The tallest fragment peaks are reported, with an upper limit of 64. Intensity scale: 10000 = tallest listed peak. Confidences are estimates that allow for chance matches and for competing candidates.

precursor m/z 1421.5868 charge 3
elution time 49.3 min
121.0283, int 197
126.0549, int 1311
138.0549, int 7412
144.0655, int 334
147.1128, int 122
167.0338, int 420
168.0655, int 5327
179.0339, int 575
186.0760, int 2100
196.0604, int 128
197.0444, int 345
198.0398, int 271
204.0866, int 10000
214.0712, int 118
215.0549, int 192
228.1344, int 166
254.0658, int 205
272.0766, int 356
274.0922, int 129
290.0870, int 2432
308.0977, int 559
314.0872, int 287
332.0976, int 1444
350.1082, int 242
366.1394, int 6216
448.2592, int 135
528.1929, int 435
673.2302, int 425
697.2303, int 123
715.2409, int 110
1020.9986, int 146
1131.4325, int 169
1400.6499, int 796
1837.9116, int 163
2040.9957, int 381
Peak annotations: y1 = 147.1128; y4 = 448.2592; b2 = 228.1344; ox HexNAc fragment = 138.0549; ox HexNAc fragment = 144.0655; ox HexNAc-2H2O = 168.0655; ox HexNAc-H2O = 186.0760; ox HexNAc = 204.0866; ox NeuAc-H2O = 274.0922; ox HexHexNAc = 366.1394; ox Hex2HexNAc = 528.1929; Y1^2 = 1020.9986; Y0 = 1837.9116; Y1 = 2040.9957
Hits:
  NLINDYVSNQTQGMIK with an N-glycan of about 2425 Da, composition not settled: 90%

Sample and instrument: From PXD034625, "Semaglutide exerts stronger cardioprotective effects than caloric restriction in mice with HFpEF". Sampled organism(s): Mus musculus. Recorded for this sample: material: blood plasma. For digestion, trypsin was used. Fragment ions were generated by HCD.